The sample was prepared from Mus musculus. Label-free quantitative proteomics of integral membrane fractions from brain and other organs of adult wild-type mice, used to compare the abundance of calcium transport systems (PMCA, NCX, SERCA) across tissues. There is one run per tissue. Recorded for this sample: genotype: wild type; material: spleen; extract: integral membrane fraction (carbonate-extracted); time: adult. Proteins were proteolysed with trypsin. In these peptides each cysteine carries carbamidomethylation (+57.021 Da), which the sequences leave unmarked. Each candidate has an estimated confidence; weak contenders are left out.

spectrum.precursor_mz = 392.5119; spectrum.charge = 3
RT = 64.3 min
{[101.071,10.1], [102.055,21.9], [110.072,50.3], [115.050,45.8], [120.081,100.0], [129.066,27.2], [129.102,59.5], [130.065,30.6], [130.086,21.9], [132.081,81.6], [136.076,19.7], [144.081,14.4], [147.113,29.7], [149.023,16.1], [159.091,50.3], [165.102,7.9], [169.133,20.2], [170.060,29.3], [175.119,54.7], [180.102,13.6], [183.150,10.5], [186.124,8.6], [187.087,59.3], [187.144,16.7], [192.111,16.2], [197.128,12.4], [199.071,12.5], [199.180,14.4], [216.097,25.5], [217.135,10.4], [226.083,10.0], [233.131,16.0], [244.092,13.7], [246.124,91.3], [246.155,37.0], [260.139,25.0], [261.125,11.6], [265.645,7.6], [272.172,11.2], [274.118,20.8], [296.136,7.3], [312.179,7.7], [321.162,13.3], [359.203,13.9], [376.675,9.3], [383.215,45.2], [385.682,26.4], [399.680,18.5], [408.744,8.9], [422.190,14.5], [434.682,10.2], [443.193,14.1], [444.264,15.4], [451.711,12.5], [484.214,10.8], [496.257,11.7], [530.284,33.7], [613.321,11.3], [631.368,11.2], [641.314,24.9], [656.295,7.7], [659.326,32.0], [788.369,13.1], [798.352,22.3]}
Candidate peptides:
- SWNET[+27.9949]FHAR (prob. 0.90)
Chemical formula: C52H70N16O16
Theoretical neutral mass: 1174.5156 Da
Intensity explained: 47%
Cleavages seen: 7 of 8
From protein: ATP synthase peripheral stalk subunit d, mitochondrial (Atp5pd, Q9DCX2)
Residues: 33-41
Observed mass: 1174.514 Da
Residues whose order the peaks leave open: S1-W2
Annotated peaks:
imm. E: 102.055
imm. H: 110.072
imm. F: 120.081
imm. W: 159.091
y1: 175.119
y3++: 192.111
internal NE-CO: 216.097
internal NE-H2O: 226.083
internal NE: 244.092
a2: 246.124
y2: 246.155
y4++: 265.645
b2: 274.118
y5-H2O++: 321.162
y3: 383.215
y6-H2O++: 385.682
y7-NH3++: 443.193
y7++: 451.711
y4: 530.284
y5-H2O: 641.314
y5: 659.326
y6: 788.369